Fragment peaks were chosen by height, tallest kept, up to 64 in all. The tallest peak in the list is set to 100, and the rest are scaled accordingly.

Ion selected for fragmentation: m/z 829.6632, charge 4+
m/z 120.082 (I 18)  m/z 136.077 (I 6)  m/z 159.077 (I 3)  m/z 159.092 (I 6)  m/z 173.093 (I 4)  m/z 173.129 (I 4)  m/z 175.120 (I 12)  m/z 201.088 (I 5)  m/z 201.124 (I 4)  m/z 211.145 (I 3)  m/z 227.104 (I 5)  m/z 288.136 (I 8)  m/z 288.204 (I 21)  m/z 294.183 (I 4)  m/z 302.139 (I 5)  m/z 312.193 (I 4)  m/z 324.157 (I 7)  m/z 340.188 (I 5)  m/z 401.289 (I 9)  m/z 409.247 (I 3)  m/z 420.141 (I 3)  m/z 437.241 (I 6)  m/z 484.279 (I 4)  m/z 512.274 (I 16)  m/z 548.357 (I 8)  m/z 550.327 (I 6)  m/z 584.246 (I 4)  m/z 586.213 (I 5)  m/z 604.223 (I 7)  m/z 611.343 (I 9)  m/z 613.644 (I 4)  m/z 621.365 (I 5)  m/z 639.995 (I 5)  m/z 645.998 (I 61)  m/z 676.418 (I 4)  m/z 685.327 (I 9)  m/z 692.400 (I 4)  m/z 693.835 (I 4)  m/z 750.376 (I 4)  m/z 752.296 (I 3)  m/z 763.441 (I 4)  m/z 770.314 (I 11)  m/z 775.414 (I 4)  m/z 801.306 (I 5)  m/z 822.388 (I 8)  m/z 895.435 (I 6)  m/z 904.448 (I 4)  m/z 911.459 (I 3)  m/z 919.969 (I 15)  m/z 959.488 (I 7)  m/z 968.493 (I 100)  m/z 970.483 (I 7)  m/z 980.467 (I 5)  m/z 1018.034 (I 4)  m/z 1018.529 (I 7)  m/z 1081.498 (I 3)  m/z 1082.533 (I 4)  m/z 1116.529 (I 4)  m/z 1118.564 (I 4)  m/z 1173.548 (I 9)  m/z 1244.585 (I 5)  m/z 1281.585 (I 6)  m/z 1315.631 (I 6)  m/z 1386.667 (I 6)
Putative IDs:
1. ASFYDWPLTAEVPPELLAAAGFFHTGHQDK, confident
Modifications: none | Calculated monoisotopic mass: 3314.6037 Da | Precursor mass error: +6.0 ppm | Intensity explained: 76% | Cleavages seen: 17 of 29 | Measured neutral mass: 3314.624 Da | Order not fixed by the main ion series: A1-S2, F3-D5, P7-L8, P14-L16, T25-K30
Annotated peaks: 685.33 y6, 822.39 y7, 1116.53 y9, 1173.55 y10, 1244.59 y11, 1315.63 y12, 1386.67 y13, 693.84 y13 2+, 750.38 y14 2+, 919.97 y17 2+, 613.64 y17 3+, 968.49 y18 2+, 646.00 y18 3+, 1018.03 y19 2+, 1082.53 y20 2+, 911.46 y25 3+, 159.08 b2, 584.25 b5, 770.31 b6, 980.47 b8, 1081.50 b9, 1281.59 b11, 959.49 y18-H2O 2+, 288.14 b3-H2O, 752.30 b6-H2O, 173.09 internal TA, 201.09 internal AE, 211.15 internal PL, 227.10 internal PE, 294.18 internal VPP, 312.19 internal PLT, 324.16 internal PPE, 340.19 internal PEL, 437.24 internal PPEL, 512.27 internal PLTAE, 550.33 internal PPELL, 611.34 internal PLTAEV, 621.37 internal PPELLA, 120.08 immonium F, 136.08 immonium Y, 159.09 immonium W, 1018.53 y19 2+ 13C

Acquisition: Organism of origin: Homo sapiens. Ions fragmented via HCD.